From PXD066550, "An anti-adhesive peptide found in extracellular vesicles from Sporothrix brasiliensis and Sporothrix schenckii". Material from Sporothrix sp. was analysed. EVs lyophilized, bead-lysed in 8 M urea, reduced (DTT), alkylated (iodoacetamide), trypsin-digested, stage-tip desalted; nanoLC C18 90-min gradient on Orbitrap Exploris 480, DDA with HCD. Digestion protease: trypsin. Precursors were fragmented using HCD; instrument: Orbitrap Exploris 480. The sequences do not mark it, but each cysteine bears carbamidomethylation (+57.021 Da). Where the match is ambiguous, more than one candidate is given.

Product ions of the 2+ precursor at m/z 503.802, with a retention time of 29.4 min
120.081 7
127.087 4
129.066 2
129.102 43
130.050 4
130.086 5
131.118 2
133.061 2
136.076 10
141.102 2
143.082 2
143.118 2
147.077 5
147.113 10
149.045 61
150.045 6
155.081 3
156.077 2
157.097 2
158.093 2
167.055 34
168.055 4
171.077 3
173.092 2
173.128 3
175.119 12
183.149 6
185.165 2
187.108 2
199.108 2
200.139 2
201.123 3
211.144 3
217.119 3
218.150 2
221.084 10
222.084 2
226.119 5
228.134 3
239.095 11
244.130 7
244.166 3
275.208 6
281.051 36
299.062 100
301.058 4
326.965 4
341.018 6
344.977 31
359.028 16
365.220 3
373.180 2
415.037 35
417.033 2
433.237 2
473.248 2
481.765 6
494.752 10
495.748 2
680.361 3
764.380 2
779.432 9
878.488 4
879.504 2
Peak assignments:
y1 147.113
y2 218.150
y3 365.220
y6 680.361
y7 779.432
y1-H2O 129.102
y1-NH3 130.086
y2-H2O 200.139
y2-NH3 201.123
b2-NH3 211.144
immonium F 120.081
First choice: KVVSEVFAK (90%)
Calculated monoisotopic mass: 1005.5859 Da | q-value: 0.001 | Protein match: 3-isopropylmalate dehydrogenase (LEU2, A0ABP0DVC8) | Location: 207-215 | Neutral mass: 1005.589 Da | Stretches of unproven order: K1-V2, S4-V6